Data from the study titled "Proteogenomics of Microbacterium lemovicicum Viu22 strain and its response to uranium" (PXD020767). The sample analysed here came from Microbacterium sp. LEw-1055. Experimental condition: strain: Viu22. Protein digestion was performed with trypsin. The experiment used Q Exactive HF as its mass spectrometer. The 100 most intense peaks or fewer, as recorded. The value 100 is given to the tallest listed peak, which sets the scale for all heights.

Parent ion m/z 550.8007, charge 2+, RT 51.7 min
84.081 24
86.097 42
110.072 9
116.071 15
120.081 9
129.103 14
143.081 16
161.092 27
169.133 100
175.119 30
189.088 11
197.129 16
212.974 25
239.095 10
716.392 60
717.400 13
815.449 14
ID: STPVEAVIER
Estimated confidence: fairly high, 90%
Mods: none
Precursor mass error: -0.4 ppm
Measured neutral mass: 1099.587 Da
Order taken from the database: S1-T2, E5-E9
Annotation: int. PV-CO 169.133; y6 716.392; imm L/I 86.097; y1 175.119; a2 161.092; int. PV 197.129; y7 815.449; y6 isotope 717.400; b2 189.088